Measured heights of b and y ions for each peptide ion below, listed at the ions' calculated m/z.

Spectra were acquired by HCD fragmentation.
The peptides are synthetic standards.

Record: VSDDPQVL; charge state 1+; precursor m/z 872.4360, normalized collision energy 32
mz 741.341 abund 30 <b7>
mz 642.273 abund 100 <b6>
mz 514.214 abund 24 <b5>
mz 456.282 abund 73 <y4>
mz 417.162 abund 73 <b4>
mz 359.229 abund 6 <y3>
mz 302.135 abund 9 <b3>
mz 231.170 abund 3 <y2>
mz 187.108 abund 18 <b2>
mz 132.102 abund 6 <y1>

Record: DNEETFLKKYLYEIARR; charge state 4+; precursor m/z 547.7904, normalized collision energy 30
mz 850.996 abund 10 <y13(2+)>
mz 800.472 abund 12 <y12(2+)>
mz 726.938 abund 22 <y11(2+)>
mz 691.709 abund 9 <y16(3+)>
mz 670.396 abund 21 <y10(2+)>
mz 653.695 abund 100 <y15(3+)>
mz 610.681 abund 70 <y14(3+)>
mz 606.348 abund 28 <y9(2+)>
mz 567.666 abund 86 <y13(3+)>
mz 542.301 abund 48 <y8(2+)>
mz 533.984 abund 25 <y12(3+)>
mz 484.961 abund 10 <y11(3+)>
mz 460.769 abund 21 <y7(2+)>
mz 447.266 abund 5 <y10(3+)>
mz 404.568 abund 10 <y9(3+)>
mz 404.227 abund 16 <y6(2+)>
mz 402.257 abund 4 <y3>
mz 359.120 abund 5 <b3>
mz 258.174 abund 10 <y4(2+)>
mz 230.077 abund 32 <b2>
mz 175.119 abund 6 <y1>

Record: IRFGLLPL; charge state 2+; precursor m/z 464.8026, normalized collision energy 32
mz 700.450 abund 68 <b6>
mz 587.366 abund 31 <b5>
mz 474.282 abund 3 <b4>
mz 342.239 abund 1 <y3>
mz 270.192 abund 3 <b2>
mz 229.155 abund 100 <y2>

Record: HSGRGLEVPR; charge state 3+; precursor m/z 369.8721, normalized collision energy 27
mz 737.369 abund 1 <b7>
mz 670.388 abund 5 <y6>
mz 613.367 abund 1 <y5>
mz 500.283 abund 6 <y4>
mz 485.775 abund 100 <y9(2+)>
mz 442.259 abund 15 <y8(2+)>
mz 418.722 abund 5 <b8(2+)>
mz 371.240 abund 7 <y3>
mz 369.188 abund 5 <b7(2+)>
mz 272.172 abund 6 <y2>
mz 225.098 abund 3 <b2>
mz 219.614 abund 1 <b4(2+)>
mz 175.119 abund 4 <y1>

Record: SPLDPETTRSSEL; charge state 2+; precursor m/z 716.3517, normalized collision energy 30
mz 1247.611 abund 9 <y11>
mz 1134.527 abund 26 <y10>
mz 1019.500 abund 100 <y9>
mz 922.448 abund 5 <y8>
mz 793.405 abund 8 <y7>
mz 692.357 abund 3 <y6>
mz 672.836 abund 12 <y12(2+)>
mz 650.804 abund 5 <b12(2+)>
mz 639.298 abund 1 <b6>
mz 591.310 abund 2 <y5>
mz 567.767 abund 1 <y10(2+)>
mz 510.256 abund 19 <b5>
mz 413.203 abund 66 <b4>
mz 298.176 abund 15 <b3>
mz 185.092 abund 25 <b2>
mz 132.102 abund 2 <y1>

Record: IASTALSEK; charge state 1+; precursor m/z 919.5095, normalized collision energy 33
mz 806.425 abund 16 <y8>
mz 773.404 abund 3 <b8>
mz 735.388 abund 37 <y7>
mz 648.356 abund 23 <y6>
mz 644.361 abund 4 <b7>
mz 557.329 abund 12 <b6>
mz 547.309 abund 41 <y5>
mz 476.271 abund 75 <y4>
mz 444.245 abund 68 <b5>
mz 373.208 abund 30 <b4>
mz 363.187 abund 100 <y3>
mz 276.155 abund 18 <y2>
mz 272.160 abund 17 <b3>
mz 185.128 abund 32 <b2>
mz 147.113 abund 21 <y1>

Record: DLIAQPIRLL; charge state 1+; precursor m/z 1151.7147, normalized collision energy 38
mz 1036.688 abund 95 <y9>
mz 923.604 abund 19 <y8>
mz 907.536 abund 22 <b8>
mz 810.520 abund 11 <y7>
mz 739.482 abund 8 <y6>
mz 611.424 abund 28 <y5>
mz 541.298 abund 6 <b5>
mz 413.239 abund 46 <b4>
mz 401.287 abund 12 <y3>
mz 342.202 abund 100 <b3>
mz 245.186 abund 7 <y2>
mz 229.118 abund 86 <b2>

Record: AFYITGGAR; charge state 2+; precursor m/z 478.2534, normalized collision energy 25
mz 884.462 abund 1 <y8>
mz 737.394 abund 95 <y7>
mz 596.308 abund 2 <b5>
mz 574.331 abund 65 <y6>
mz 495.260 abund 3 <b4>
mz 461.247 abund 100 <y5>
mz 442.735 abund 3 <y8(2+)>
mz 382.176 abund 36 <b3>
mz 369.201 abund 10 <y7(2+)>
mz 360.199 abund 36 <y4>
mz 303.178 abund 3 <y3>
mz 219.113 abund 41 <b2>
mz 175.119 abund 2 <y1>

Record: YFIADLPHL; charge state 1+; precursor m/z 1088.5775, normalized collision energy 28
mz 957.483 abund 9 <b8>
mz 820.424 abund 1 <b7>
mz 778.446 abund 5 <y7>
mz 723.371 abund 7 <b6>
mz 665.362 abund 7 <y6>
mz 610.287 abund 17 <b5>
mz 594.325 abund 7 <y5>
mz 495.260 abund 2 <b4>
mz 479.298 abund 10 <y4>
mz 424.223 abund 6 <b3>
mz 366.214 abund 100 <y3>
mz 311.139 abund 8 <b2>
mz 269.161 abund 16 <y2>